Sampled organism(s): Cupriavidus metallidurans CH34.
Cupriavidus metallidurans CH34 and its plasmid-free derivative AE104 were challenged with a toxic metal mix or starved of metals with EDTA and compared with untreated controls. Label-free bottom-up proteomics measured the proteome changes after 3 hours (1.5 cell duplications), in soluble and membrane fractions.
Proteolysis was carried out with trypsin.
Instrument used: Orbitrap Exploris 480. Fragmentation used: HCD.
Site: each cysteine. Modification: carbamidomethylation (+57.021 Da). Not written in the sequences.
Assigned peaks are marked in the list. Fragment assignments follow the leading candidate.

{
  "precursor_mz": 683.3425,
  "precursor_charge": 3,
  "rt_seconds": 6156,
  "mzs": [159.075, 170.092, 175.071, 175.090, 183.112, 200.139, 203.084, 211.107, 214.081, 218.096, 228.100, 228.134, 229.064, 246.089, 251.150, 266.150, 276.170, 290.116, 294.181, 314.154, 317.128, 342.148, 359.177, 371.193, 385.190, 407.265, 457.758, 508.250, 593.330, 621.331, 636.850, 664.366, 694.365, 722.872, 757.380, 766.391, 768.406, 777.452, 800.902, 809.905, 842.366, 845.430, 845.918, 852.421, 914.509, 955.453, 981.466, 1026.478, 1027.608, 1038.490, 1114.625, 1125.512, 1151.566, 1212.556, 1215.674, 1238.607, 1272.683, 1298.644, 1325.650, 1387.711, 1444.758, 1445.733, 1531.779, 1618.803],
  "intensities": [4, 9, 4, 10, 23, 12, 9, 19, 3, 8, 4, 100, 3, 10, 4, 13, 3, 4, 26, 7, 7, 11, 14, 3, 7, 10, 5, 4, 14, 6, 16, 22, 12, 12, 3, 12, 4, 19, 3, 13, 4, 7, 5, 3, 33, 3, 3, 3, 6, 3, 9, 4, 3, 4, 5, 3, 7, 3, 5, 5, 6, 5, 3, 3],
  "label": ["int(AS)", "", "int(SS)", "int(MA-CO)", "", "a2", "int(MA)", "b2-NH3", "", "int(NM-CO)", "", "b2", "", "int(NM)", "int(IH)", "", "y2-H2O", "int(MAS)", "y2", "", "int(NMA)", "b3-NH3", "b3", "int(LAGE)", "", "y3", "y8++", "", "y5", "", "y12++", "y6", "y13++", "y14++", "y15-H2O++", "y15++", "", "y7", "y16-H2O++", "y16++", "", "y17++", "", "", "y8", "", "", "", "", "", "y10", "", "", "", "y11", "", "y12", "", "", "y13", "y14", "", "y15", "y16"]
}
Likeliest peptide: LNMASSGN(deam)GTSIHLAGELFK
Estimated probability: 0.99
Runners-up: nothing close
Modified residues: deamidation on N8
Chemical formula: C88H142N24O30S
Calculated monoisotopic mass: 2047.0044 Da
Explained intensity: 77%
Backbone bonds with an ion: 15 of 19
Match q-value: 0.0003
Protein: Extra-cytoplasmic Solute Receptor protein (bug, Q1LIK9)
Position in protein: 162-181
Precursor neutral mass: 2047.006 Da